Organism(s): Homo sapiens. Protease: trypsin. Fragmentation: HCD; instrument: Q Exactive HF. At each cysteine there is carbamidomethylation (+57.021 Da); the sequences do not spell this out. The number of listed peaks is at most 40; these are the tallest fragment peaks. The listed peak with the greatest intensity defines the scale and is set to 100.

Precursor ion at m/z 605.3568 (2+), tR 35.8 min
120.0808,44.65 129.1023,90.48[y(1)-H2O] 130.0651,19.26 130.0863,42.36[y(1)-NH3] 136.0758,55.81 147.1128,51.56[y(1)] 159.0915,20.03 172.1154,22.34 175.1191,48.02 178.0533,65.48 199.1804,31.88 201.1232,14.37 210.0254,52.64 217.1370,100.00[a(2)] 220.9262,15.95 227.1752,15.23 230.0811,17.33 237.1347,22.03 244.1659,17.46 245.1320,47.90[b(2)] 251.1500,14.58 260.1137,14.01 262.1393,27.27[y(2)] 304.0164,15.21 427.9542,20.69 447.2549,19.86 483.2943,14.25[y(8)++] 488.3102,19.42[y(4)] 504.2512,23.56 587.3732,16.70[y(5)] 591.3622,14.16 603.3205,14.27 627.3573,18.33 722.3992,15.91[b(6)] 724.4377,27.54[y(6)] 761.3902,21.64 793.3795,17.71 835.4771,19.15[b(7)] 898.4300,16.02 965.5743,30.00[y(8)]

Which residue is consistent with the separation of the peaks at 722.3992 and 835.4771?
A gap of 113.0779 fits leucine or isoleucine (L/I), residue mass 113.0841.

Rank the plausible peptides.
MLLQHVLLDK (0.99)

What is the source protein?
NACHT, LRR and PYD domains-containing protein 13 (NLRP13, Q86W25), residues 568 to 577.

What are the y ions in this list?
y1, y2, y4, y5, y6 and y8.